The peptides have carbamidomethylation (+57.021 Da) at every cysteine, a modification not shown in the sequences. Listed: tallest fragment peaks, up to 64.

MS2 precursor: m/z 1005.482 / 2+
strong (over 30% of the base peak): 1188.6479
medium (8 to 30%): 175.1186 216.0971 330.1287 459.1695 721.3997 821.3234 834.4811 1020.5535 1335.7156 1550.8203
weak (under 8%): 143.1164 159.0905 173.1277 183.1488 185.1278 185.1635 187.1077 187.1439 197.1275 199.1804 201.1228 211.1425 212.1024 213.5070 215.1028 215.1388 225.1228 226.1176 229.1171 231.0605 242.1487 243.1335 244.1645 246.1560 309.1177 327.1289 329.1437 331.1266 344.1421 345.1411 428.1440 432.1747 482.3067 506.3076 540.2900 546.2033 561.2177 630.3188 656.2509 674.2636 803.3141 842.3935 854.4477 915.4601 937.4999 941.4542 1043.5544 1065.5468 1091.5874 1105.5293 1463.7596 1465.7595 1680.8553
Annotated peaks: y1 +R = 175.1186; y2 +A = 246.1560; y4 +FL = 506.3076; y6 +SQ = 721.3997; y7 +I = 834.4811; y8 +W = 1020.5535; y9 +A = 1091.5874; y10 +P = 1188.6479; y11 +F = 1335.7156; y12 +Q = 1463.7596; y13 +S = 1550.8203; b2 +DD = 231.0605; b3 +V = 330.1287; b4 +E = 459.1695; b5 +S = 546.2033; b6 +Q = 674.2636; b7 +F = 821.3234; b6-18 = 656.2509; b7-18 = 803.3141; internal IS-28 = 173.1277; internal LA = 185.1278; internal DV-28 = 187.1077; internal IS = 201.1228; internal DV = 215.1028; internal SQ = 216.0971; internal VE = 229.1171; internal ESQ-18 = 327.1289; internal DVE = 344.1421; internal ESQ = 345.1411; imm(W) = 159.0905
Call: DDVESQFPAWISQFLAR selected as M+1
How sure: good
Modified residues: none
Calculated mass: 2007.9690 Da
Bonds covered: 13 of 16
Source protein: SUN domain-containing protein 2 (SUN2, Q9UH99)
Organism: Homo sapiens

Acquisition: The origin of the sample is Homo sapiens. Sample details: material: lung tissue; clinical group: lung adenocarcinoma tumor; method: nanoLC-MS/MS, Q Exactive Plus, data-dependent, label-free. Digestion enzyme: trypsin. The data were collected using HCD fragmentation.